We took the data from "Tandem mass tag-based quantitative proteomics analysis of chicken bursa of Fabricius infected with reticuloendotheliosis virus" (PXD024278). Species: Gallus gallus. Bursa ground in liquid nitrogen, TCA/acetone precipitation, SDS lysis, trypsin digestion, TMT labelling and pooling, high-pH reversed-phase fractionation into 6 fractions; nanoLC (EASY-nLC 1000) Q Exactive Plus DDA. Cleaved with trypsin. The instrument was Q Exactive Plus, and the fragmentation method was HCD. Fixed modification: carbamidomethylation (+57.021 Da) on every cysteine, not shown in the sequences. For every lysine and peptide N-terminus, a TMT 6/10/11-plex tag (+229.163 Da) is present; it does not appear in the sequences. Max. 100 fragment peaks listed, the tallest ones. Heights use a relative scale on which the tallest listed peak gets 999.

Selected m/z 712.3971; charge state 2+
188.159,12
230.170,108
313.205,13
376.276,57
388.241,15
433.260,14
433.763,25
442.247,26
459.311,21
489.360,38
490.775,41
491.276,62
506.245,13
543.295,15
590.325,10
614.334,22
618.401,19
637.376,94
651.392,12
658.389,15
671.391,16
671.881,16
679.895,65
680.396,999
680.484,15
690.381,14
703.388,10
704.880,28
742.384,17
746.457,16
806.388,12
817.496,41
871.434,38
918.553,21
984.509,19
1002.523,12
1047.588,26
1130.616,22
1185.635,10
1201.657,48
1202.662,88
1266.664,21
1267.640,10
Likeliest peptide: M[Oxidation]ETAQELK
Confidence in the match: fairly high, 90%
Other possibilities: none found
Modifications: oxidation on M1 | Molecular formula: C55[13C]8H108N12[15N]2O20S | Error: +0.2 ppm | Backbone bonds with an ion: 7 of 7 | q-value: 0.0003 | From protein: Nucleoporin 58 (NUP58, Q5ZKL1) | Measured neutral mass: 1422.780 Da | Order taken from the database: none
What each peak is:
376.276,y1
489.360,y2
618.401,y3
746.457,y4
817.496,y5
918.553,y6
1047.588,y7
506.245,b2
806.388,b5
442.247,b2-64
543.295,b3-64
614.334,b4-64
871.434,b6-64
680.396,p-64^2+
703.388,p-18^2+
230.170,whole tag